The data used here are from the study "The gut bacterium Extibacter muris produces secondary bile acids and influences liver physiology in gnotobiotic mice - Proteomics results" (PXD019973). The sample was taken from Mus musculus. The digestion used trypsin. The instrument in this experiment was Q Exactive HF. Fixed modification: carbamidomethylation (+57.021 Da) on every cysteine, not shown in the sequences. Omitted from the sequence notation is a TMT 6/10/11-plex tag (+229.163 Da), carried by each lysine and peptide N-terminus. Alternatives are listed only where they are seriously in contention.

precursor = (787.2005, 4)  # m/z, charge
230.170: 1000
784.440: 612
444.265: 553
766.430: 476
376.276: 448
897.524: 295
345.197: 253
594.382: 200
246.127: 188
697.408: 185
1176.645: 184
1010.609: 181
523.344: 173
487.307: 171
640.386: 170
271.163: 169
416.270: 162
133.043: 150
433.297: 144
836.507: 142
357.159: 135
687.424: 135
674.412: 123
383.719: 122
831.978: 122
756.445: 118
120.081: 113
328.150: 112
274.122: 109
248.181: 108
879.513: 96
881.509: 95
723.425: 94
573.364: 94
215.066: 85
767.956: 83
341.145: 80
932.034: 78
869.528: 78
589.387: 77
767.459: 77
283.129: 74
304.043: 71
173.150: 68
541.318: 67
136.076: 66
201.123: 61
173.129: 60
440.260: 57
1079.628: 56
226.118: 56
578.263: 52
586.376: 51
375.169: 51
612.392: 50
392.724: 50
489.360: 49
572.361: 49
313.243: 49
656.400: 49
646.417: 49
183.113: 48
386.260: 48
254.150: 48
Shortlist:
1. DVPVGSIICITVEKPQDIEAFK (prob. 0.99)
Modifications: only the fixed ones; Theoretical neutral mass: 3144.7713 Da; Precursor error: +0.5 ppm; Taxon: Mus musculus; Order taken from the database: C9-I10, P15-D17
Assignments: 120.081 -> Imm-F; 133.043 -> Imm-C(cam); 173.129 -> internal-SI-CO; 183.113 -> internal-SI-H2O; 201.123 -> internal-SI; 226.118 -> internal-PQ; 230.170 -> cleaved tag; 246.127 -> internal-IC-CO; 254.150 -> internal-PVG; 274.122 -> internal-IC; 341.145 -> internal-PQD; 345.197 -> b1+; 357.159 -> internal-CIT-H2O; 375.169 -> internal-CIT; 376.276 -> y1+; 416.270 -> a2+; 444.265 -> b2+; 487.307 -> internal-EK; 523.344 -> y2+; 541.318 -> b3+; 586.376 -> internal-VEK; 594.382 -> y3+; 612.392 -> a4+; 640.386 -> b4+; 687.424 -> internal-TVEK; 697.408 -> b5+; 723.425 -> y4+; 756.445 -> a6+; 766.430 -> b6-H2O+; 767.459 -> y9++; 767.956 -> y9++ M+1; 784.440 -> b6+; 831.978 -> y10++; 836.507 -> y5+; 869.528 -> a7+; 879.513 -> b7-H2O+; 881.509 -> y11++; 897.524 -> b7+; 932.034 -> y12++; 1010.609 -> b8+; 1176.645 -> y8+